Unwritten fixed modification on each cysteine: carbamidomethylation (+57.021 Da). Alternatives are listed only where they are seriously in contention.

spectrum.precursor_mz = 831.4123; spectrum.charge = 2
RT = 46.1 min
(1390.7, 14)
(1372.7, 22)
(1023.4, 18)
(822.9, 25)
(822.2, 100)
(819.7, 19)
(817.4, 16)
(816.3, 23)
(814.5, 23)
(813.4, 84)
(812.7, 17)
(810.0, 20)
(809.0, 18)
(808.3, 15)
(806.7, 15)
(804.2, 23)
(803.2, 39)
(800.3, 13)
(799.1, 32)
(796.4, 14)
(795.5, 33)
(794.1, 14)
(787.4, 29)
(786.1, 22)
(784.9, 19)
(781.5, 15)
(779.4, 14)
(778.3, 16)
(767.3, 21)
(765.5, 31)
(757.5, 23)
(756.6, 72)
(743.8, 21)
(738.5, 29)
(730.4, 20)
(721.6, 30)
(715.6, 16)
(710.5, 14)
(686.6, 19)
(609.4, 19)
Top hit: NLLYEYAREGYSAL - low, 60%
Explained peaks:
(1390.7, 14) [unknown]
(1372.7, 22) [b11]
(1023.4, 18) [b8]
(822.9, 25) [unknown]
(822.2, 100) [prec-H2O^2]
(819.7, 19) [unknown]
(817.4, 16) [unknown]
(816.3, 23) [unknown]
(814.5, 23) [unknown]
(813.4, 84) [unknown]
(812.7, 17) [unknown]
(810.0, 20) [unknown]
(809.0, 18) [unknown]
(808.3, 15) [unknown]
(806.7, 15) [unknown]
(804.2, 23) [unknown]
(803.2, 39) [unknown]
(800.3, 13) [unknown]
(799.1, 32) [unknown]
(796.4, 14) [unknown]
(795.5, 33) [y7]
(794.1, 14) [unknown]
(787.4, 29) [unknown]
(786.1, 22) [unknown]
(784.9, 19) [unknown]
(781.5, 15) [unknown]
(779.4, 14) [unknown]
(778.3, 16) [b6-H2O or y7-NH3]
(767.3, 21) [unknown]
(765.5, 31) [unknown]
(757.5, 23) [unknown]
(756.6, 72) [unknown]
(743.8, 21) [unknown]
(738.5, 29) [unknown]
(730.4, 20) [unknown]
(721.6, 30) [unknown]
(715.6, 16) [unknown]
(710.5, 14) [unknown]
(686.6, 19) [unknown]
(609.4, 19) [unknown]

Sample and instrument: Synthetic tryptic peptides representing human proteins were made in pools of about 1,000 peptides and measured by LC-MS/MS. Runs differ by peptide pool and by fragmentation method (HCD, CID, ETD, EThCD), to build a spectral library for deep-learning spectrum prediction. Sample conditions: run type: standard; material: synthetic tryptic peptide pool. Peptides were fragmented with CID and the spectra were recorded on Orbitrap Fusion ETD. Fragment m/z values are accurate only to about 0.5. Material: synthetic peptides.